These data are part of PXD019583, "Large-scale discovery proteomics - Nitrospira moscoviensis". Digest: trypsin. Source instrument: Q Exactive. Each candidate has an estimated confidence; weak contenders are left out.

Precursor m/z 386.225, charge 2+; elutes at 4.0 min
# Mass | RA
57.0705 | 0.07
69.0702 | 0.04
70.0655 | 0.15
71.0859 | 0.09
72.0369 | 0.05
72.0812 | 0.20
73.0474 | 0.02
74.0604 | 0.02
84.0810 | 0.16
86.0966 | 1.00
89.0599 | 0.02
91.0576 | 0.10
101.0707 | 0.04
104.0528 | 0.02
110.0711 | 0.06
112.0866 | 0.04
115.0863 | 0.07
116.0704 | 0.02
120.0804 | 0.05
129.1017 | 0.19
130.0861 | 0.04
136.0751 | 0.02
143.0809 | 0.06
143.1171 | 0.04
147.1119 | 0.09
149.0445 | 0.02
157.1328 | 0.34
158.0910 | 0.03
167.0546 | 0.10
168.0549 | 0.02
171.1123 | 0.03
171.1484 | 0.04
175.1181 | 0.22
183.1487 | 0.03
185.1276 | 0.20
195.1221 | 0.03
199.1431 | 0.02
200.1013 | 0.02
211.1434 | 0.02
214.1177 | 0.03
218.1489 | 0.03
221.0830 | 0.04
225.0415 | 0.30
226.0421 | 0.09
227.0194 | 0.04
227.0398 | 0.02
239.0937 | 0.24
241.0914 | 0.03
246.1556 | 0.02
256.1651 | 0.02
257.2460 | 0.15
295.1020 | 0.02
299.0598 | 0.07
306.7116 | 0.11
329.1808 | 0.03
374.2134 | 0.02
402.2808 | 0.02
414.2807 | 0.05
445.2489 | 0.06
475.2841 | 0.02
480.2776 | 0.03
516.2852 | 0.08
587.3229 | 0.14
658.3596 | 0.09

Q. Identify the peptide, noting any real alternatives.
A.
1) IAAAAQAR - very high

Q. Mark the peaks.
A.
- 86.10: Imm-L/I
- 101.07: Imm-Q
- 112.09: Imm-R-NH3
- 115.09: AA-CO internal
- 143.08: AA internal
- 157.13: a2+
- 158.09: y1-NH3+
- 175.12: y1+
- 185.13: b2+
- 200.10: AQ internal
- 214.12: AAA internal
- 246.16: y2+
- 256.17: b3+
- 374.21: y3+
- 445.25: y4+
- 516.29: y5+
- 587.32: y6+
- 658.36: y7+

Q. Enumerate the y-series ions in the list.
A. y1, y2, y3, y4, y5, y6 and y7.

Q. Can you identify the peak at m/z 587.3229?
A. m/z 587.3229 represents y6+, namely the last 6 residues (AAAQAR), charge 1+.